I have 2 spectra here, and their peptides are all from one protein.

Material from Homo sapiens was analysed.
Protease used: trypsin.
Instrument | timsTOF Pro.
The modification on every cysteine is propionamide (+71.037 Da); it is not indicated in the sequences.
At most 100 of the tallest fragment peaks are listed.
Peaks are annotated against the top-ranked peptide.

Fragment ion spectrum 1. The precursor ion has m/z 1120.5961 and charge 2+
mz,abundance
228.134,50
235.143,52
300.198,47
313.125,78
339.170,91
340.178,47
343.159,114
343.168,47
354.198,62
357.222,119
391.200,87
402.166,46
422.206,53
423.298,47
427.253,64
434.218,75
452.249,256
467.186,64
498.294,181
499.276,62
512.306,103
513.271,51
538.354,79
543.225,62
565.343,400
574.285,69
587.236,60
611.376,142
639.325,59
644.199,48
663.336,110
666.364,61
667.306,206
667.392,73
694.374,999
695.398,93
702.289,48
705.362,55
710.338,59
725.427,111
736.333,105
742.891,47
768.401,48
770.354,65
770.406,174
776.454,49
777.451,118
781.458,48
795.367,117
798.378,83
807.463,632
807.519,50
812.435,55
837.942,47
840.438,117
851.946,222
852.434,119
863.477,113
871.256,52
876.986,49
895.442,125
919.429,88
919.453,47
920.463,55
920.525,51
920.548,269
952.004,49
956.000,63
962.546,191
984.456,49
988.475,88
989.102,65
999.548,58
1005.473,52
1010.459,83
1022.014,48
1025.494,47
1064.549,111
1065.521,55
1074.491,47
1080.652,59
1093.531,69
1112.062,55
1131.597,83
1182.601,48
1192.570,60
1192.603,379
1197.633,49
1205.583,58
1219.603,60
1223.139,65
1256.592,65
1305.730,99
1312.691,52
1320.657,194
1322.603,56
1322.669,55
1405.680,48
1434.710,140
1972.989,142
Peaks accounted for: y3 +ESR = 391.200, y5 +FE = 667.306, y6 +Q = 795.367, y9 +GIV = 1064.549, y11 +AG = 1192.603, y12 +Q = 1320.657, b3 +(-17.03)-QQV = 339.170, b4 +L = 452.249, b5 +L = 565.343, b6 +E = 694.374, b7 +L = 807.463, b8 +L = 920.548, internal GGI = 228.134
Assignment: (-17.03)-QQVLLELLQAGGIVQFEESR (very strong, 99%)

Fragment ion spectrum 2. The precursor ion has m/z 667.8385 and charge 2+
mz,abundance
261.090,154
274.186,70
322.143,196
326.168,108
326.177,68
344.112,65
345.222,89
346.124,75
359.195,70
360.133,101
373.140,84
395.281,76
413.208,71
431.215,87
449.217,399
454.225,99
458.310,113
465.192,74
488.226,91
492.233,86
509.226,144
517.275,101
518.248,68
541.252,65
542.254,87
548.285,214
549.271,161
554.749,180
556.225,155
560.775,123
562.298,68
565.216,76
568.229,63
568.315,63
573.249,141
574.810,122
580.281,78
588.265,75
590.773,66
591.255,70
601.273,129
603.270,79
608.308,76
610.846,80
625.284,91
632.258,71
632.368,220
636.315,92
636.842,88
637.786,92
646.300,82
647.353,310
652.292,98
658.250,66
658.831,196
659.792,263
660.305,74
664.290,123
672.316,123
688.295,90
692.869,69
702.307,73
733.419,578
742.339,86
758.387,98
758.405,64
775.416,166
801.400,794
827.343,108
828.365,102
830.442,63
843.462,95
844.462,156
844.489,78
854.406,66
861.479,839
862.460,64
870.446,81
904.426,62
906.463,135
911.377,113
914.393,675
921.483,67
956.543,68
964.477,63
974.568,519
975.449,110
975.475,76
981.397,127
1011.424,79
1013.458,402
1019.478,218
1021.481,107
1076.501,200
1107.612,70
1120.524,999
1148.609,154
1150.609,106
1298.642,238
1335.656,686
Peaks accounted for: y4 = 449.217, y5 +V = 548.285, y6 +V = 647.353, y7 +Q = 775.416, y9 +DE = 1019.478, y10 +T = 1120.524, y10(2+) = 560.775, b4 = 431.215, y7-NH3 = 758.387, y11-H2O(2+) = 608.308, b4-H2O = 413.208, b5-H2O = 542.254, p-H2O(2+) = 658.831
Assignment: TLTDEQVVMGNK (very strong, 99%)

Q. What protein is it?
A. Vacuolar protein sorting-associated protein 8 homolog (VPS8, Q8N3P4).

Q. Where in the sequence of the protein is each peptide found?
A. TLTDEQVVMGNK (713-724), QQVLLELLQAGGIVQFEESR (876-895).

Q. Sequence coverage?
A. 32 of its 1428 residues (2%).